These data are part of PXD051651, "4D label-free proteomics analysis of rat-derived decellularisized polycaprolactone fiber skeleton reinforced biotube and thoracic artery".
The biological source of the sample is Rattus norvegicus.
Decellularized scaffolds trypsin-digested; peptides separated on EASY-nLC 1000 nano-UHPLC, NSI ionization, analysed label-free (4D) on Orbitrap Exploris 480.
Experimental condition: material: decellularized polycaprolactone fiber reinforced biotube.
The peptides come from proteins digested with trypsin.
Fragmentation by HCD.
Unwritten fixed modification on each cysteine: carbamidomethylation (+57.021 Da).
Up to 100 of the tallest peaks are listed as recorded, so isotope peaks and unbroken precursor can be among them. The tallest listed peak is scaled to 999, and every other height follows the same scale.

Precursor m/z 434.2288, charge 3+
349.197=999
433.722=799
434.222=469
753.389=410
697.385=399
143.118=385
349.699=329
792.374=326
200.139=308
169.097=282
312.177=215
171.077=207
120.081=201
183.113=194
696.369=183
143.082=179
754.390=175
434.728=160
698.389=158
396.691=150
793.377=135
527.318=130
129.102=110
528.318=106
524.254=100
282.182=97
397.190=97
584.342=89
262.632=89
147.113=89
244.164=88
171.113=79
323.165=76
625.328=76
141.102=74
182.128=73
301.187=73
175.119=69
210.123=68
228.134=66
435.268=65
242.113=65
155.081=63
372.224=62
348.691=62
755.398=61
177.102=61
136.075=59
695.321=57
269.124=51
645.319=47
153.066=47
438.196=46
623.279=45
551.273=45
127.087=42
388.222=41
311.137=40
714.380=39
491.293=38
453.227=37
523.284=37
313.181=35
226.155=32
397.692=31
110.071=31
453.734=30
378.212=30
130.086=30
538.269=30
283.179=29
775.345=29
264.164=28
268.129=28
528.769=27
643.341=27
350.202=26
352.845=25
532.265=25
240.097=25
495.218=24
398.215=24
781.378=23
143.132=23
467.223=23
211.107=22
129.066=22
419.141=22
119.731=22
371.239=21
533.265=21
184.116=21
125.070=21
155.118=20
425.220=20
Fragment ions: 175.12 is y1; 312.18 is y2; 524.25 is y4; 262.63 is y4^2; 695.32 is y6; 792.37 is y7; 396.69 is y7^2; 228.13 is b2; 311.14 is y5-NH3^2; 775.35 is y7-NH3; 528.77 is y10-NH3^2; 210.12 is b2-H2O; 211.11 is b2-NH3; 378.21 is b4-H2O; 491.29 is b5-H2O; 200.14 is a2; 269.12 is int(PGN); 282.18 is int(PAL); 110.07 is imm(H); 313.18 is y2 M+1; 397.19 is y7^2 M+1; 397.69 is y7^2 M+2; 793.38 is y7 M+1
Sequence: QVPALPGNPDHR - 0.99
Precursor mass error: -2.9 ppm; Backbone bonds with an ion: 6 of 11; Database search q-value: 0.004; Neutral mass: 1299.665 Da; Residues the ladder does not order: Q1-V2, P3-L5, G7-N8, P9-D10